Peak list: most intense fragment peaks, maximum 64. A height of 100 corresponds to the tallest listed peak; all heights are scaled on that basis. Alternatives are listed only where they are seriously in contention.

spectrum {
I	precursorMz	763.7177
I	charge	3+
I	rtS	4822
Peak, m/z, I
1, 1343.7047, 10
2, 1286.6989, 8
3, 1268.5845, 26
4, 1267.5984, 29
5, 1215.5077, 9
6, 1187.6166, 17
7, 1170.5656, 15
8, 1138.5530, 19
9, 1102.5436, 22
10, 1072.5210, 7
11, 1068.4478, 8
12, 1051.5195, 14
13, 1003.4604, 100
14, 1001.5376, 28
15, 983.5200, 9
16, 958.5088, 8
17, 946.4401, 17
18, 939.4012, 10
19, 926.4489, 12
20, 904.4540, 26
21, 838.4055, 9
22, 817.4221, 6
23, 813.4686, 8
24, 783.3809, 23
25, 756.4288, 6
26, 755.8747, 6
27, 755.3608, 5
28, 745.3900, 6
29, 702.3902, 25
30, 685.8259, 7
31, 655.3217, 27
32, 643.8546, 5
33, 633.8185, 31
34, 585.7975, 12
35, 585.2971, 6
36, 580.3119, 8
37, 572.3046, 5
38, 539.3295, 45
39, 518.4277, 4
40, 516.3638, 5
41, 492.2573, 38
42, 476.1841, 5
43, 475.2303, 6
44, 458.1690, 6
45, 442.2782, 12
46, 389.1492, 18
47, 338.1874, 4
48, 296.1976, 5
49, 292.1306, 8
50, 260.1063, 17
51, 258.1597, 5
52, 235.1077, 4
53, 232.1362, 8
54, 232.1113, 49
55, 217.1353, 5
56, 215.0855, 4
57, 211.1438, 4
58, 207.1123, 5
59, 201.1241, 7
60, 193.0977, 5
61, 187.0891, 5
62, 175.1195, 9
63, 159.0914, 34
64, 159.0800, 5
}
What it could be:
1) VSSVRVQSGTWVGYQYPGYR [99%]
Modifications: none
Elemental formula: C104H153N29O30
Share of listed intensity explained: 45%
Backbone bonds with an ion: 10 of 19
Protein's organism: Mus musculus
Residues whose order the peaks leave open: V1-Q7, S8-T10, P17-G18
Peaks accounted for:
imm(W): 159.09
y_1: 175.12
int YQ: 292.13
y_2: 338.19
int SVRV: 442.28
y_4-17: 475.23
y_4: 492.26
b_11-18(2+): 585.30
b_11-17(2+): 585.80
b_12(2+): 643.85
y_5: 655.32
b_14-17(2+): 745.39
b_7: 756.43
y_6: 783.38
y_7: 946.44
b_10-18: 983.52
b_10: 1001.54
y_8: 1003.46
y_9: 1102.54
b_11: 1187.62
b_12: 1286.70
b_13: 1343.70

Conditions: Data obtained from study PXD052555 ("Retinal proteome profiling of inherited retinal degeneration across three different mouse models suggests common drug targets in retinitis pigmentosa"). The biological material was derived from Mus musculus. Retinal proteomes of inherited retinal degeneration mouse models were compared with age- and sex-matched wild-type mice to find shared disease pathways and possible drug targets in retinitis pigmentosa. This set holds the rd10 cohort reared in darkness to postnatal day 28, then moved to cyclic light and sampled at postnatal day 38, with 6 rd10 and 6 wild-type retinas analysed by data-dependent acquisition. Sample conditions: material: retina; genotype: Pde6b rd10 homozygous; health: retinitis pigmentosa model; time: postnatal day 38; setting: dark rearing to postnatal day 28, then cyclic light rearing for 9 days; sex: male. Proteolytic enzyme: trypsin. MS/MS on Q Exactive, fragmentation by HCD.